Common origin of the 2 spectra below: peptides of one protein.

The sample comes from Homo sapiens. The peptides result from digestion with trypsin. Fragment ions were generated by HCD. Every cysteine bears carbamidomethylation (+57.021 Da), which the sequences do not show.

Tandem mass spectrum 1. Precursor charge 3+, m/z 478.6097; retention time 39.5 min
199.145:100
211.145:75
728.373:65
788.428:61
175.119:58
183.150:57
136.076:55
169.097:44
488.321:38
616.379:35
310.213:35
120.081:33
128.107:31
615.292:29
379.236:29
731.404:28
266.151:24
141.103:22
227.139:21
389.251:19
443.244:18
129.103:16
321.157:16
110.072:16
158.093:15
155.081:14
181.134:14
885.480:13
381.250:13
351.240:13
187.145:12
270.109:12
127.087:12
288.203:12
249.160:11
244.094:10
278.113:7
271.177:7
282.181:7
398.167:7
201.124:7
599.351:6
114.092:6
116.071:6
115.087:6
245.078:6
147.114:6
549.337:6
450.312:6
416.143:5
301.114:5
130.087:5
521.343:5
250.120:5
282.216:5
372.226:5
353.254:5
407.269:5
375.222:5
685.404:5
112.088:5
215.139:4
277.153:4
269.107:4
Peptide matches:
- PAPLVAPGN(+0.98)QVTLR - 0.98
Marked peaks:
112.088: imm R-NH3
141.103: a2
158.093: y1-NH3
169.097: b2
175.119: y1
266.151: b3
270.109: PGN(+0.98) internal
271.177: y2-NH3
282.181: APL internal
288.203: y2
301.114: GN(+0.98)Q internal
310.213: PLV internal
351.240: a4
372.226: y3-NH3
379.236: b4
381.250: APLV internal
389.251: y3
398.167: PGN(+0.98)Q internal
443.244: y8²⁺
488.321: y4
521.343: a6
549.337: b6
599.351: y5-NH3
616.379: y5
685.404: b8-H2O
731.404: y6
788.428: y7
885.480: y8

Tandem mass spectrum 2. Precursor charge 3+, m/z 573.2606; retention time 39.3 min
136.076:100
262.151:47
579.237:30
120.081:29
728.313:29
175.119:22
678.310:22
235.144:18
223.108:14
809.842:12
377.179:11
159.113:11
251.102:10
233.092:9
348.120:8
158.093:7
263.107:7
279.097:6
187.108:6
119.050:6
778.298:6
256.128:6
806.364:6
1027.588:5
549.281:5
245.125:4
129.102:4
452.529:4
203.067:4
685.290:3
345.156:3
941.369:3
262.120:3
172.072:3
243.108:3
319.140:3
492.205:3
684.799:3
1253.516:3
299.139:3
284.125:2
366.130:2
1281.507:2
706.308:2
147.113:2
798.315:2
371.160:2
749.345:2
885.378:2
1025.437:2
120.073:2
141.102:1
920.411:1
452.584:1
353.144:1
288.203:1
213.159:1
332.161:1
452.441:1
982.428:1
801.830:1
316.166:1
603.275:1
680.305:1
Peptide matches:
- YDSVSVFNGAVSDDSR - 0.99
Marked peaks:
120.081: imm F
136.076: imm Y
158.093: y1-NH3
159.113: SV-CO internal
172.072: NG internal
175.119: y1
187.108: SV internal
203.067: DS internal
243.108: NGA internal
245.125: y2-NH3
251.102: a2
262.120: FN internal
262.151: y2
279.097: b2
319.140: FNG internal
348.120: b3-H2O
366.130: b3
377.179: y3
492.205: y4
579.237: y5
678.310: y6
749.345: y7
806.364: y8
920.411: y9

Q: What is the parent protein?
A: Procollagen C-endopeptidase enhancer 1 (PCOLCE, Q15113).

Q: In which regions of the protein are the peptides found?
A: PAPLVAPGNQVTLR (117-130), YDSVSVFNGAVSDDSR (215-230).

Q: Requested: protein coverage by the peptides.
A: They account for 30 of the protein's 449 residues (7%).